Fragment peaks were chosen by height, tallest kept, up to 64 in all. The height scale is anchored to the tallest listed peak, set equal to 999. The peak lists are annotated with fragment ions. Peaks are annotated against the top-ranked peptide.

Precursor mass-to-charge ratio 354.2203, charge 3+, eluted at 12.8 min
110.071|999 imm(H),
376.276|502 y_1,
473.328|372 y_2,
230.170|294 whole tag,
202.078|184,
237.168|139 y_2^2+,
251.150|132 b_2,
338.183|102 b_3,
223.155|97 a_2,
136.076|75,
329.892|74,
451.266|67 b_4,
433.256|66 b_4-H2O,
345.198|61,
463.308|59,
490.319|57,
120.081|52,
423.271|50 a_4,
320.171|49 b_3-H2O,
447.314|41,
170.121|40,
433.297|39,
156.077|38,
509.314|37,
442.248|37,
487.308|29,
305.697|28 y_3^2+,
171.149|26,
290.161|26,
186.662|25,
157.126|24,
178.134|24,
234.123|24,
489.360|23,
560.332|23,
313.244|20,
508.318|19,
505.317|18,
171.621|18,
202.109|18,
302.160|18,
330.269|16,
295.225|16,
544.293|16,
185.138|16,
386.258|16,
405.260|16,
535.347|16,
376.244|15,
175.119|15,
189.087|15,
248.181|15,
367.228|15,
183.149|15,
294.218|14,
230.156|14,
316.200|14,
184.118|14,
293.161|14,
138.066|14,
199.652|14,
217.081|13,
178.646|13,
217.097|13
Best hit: HLSLHPK[+229.1629] (0.95)
Formula: C46[13C]4H82N13[15N]O11; Share of listed intensity explained: 66%; Backbone bonds with an ion: 5 of 6; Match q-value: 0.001; Neutral mass: 1059.639 Da; Residues whose order the peaks leave open: H1-L2

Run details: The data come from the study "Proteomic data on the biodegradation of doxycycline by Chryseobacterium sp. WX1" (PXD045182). The sample was taken from Chryseobacterium sp. P567. The sample: strain: WX1; material: cells; time: 24 h; medium: doxycycline degradation medium. The proteins had been digested by trypsin. Measured on Orbitrap Exploris 480 (HCD).